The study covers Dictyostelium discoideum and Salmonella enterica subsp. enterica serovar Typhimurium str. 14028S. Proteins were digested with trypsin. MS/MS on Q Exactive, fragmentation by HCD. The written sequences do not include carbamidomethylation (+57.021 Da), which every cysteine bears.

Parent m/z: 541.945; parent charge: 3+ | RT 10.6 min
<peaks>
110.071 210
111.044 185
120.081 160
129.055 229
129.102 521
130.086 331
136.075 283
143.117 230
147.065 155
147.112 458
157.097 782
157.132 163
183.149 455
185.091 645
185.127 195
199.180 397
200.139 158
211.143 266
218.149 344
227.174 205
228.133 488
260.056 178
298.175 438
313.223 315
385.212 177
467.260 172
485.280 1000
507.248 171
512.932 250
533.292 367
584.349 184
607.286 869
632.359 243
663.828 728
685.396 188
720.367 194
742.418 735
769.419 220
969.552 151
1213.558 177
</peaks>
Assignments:
| m/z | ion |
|---|---|
| 147.112 | y1 |
| 218.149 | y2 |
| 533.292 | y5 |
| 632.359 | y6 |
| 769.419 | y7 |
| 385.212 | y7²⁺ |
| 507.248 | y9²⁺ |
| 1213.558 | y11 |
| 607.286 | y11²⁺ |
| 663.828 | y12²⁺ |
| 720.367 | y13²⁺ |
| 512.932 | y14³⁺ |
| 185.091 | b2 |
| 298.175 | b3 |
| 129.102 | y1-H2O |
| 130.086 | y1-NH3 |
| 200.139 | y2-H2O |
| 157.097 | a2 |
| 157.132 | int. LA-CO |
| 183.149 | int. PL-CO |
| 185.127 | int. LA |
| 199.180 | int. LL-CO |
| 211.143 | int. PL |
| 227.174 | int. LL |
| 110.071 | imm(H) |
Proposed sequence: SPLLAEDQ(+0.98)HVSEVAK
Reliability: highly likely, 95%
Alternatives: none
Calculated monoisotopic mass: 1622.8152 Da | Explained intensity: 66% | Bonds covered: 10 of 14 | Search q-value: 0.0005 | Protein: Vacuolar proton translocating ATPase 100 kDa subunit (vatM, Q54E04) | Location: 163-177 | Observed mass: 1622.813 Da | Stretches of unproven order: A5-E6, D7-Q8, S11-V13